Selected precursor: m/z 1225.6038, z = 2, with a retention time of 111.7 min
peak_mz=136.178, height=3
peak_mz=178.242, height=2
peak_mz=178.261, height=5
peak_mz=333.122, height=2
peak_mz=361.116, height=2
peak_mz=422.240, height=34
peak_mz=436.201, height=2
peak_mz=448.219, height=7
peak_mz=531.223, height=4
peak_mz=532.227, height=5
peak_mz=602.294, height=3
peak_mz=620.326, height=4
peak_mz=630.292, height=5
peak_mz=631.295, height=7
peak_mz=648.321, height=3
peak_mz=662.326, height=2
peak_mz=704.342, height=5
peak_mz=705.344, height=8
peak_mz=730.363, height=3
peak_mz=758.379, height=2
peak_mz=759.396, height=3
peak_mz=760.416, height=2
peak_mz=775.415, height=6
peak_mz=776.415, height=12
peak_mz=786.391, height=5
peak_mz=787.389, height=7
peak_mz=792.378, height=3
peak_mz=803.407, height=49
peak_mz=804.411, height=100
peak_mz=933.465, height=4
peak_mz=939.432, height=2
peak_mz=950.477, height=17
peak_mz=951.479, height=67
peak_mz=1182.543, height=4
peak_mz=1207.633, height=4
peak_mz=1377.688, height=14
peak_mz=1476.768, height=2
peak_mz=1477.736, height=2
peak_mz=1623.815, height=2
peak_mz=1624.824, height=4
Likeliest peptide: FASAGYMVFVPDILFGDAISSDK (good)
Mods: none; Elemental formula: C114H168N24O34S; Monoisotopic mass: 2449.1875 Da; Mass error: +2.2 ppm; Bonds covered: 7 of 22; Neutral mass: 2449.193 Da; Stretches of unproven order: F1-V8, P11-L14, G16-D17, A18-I19, S20-K23
Peak annotations:
peak_mz=136.178, height=3, id=unknown
peak_mz=178.242, height=2, id=unknown
peak_mz=178.261, height=5, id=unknown
peak_mz=333.122, height=2, id=unknown
peak_mz=361.116, height=2, id=unknown
peak_mz=422.240, height=34, id=unknown
peak_mz=436.201, height=2, id=y4
peak_mz=448.219, height=7, id=unknown
peak_mz=531.223, height=4, id=unknown
peak_mz=532.227, height=5, id=unknown
peak_mz=602.294, height=3, id=unknown
peak_mz=620.326, height=4, id=y6
peak_mz=630.292, height=5, id=unknown
peak_mz=631.295, height=7, id=unknown
peak_mz=648.321, height=3, id=unknown
peak_mz=662.326, height=2, id=unknown
peak_mz=704.342, height=5, id=unknown
peak_mz=705.344, height=8, id=unknown
peak_mz=730.363, height=3, id=y14-NH3(2+)
peak_mz=758.379, height=2, id=unknown
peak_mz=759.396, height=3, id=unknown
peak_mz=760.416, height=2, id=unknown
peak_mz=775.415, height=6, id=unknown
peak_mz=776.415, height=12, id=unknown
peak_mz=786.391, height=5, id=unknown
peak_mz=787.389, height=7, id=unknown
peak_mz=792.378, height=3, id=y8
peak_mz=803.407, height=49, id=y15-H2O(2+)
peak_mz=804.411, height=100, id=unknown
peak_mz=933.465, height=4, id=unknown
peak_mz=939.432, height=2, id=y9
peak_mz=950.477, height=17, id=unknown
peak_mz=951.479, height=67, id=unknown
peak_mz=1182.543, height=4, id=unknown
peak_mz=1207.633, height=4, id=unknown
peak_mz=1377.688, height=14, id=y13
peak_mz=1476.768, height=2, id=y14
peak_mz=1477.736, height=2, id=unknown
peak_mz=1623.815, height=2, id=y15
peak_mz=1624.824, height=4, id=y15 13C

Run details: Sample conditions: organism: Saccharomyces cerevisiae. Protease for the digest: trypsin. Method used for fragmentation: HCD.